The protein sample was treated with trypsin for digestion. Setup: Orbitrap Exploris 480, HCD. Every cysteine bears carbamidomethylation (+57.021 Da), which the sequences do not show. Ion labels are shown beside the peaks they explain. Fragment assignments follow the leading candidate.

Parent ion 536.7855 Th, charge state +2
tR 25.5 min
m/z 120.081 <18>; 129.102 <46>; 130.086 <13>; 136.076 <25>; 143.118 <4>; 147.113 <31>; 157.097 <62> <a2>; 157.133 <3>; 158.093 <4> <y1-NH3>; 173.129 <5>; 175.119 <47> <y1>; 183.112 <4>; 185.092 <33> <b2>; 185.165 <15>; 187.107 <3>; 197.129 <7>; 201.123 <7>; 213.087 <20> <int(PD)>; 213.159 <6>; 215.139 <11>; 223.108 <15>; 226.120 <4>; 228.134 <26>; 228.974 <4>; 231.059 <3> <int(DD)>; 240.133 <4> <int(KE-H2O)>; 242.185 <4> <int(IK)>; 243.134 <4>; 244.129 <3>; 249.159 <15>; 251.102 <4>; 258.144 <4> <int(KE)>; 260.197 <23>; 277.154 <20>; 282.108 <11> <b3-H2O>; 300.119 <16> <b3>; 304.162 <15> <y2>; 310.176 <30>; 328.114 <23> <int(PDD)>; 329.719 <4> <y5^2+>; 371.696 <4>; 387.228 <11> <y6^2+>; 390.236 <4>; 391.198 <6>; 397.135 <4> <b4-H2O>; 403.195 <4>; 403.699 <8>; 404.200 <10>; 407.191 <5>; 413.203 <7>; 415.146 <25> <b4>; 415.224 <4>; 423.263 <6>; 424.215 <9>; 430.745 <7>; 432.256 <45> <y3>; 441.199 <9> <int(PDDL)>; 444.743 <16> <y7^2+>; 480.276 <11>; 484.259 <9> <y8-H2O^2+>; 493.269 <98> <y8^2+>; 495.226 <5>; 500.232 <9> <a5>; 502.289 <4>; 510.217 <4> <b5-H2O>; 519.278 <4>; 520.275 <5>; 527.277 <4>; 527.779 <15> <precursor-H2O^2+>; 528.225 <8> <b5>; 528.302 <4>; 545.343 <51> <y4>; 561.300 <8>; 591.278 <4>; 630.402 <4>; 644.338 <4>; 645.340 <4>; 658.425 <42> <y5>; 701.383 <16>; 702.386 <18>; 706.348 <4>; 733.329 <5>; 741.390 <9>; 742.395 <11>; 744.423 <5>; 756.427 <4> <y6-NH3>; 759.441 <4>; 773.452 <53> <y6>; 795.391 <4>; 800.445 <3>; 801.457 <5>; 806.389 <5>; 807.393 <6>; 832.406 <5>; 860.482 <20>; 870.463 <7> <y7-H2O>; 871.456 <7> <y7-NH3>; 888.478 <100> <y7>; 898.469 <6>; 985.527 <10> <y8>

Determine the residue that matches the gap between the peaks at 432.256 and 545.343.
Gap 113.087: leucine or isoleucine (L/I), residue mass 113.084.

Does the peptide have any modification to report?
No, none to report.

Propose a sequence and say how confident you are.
{"SPDDLIKER": "almost certain"}

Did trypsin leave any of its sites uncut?
The missed-cleavage count is 1, with no cut after K7.

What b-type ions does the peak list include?
b2, b3, b4 and b5.

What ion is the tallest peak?
For m/z 888.478, the assignment is y7: the last 7 residues (DDLIKER), charge 1+.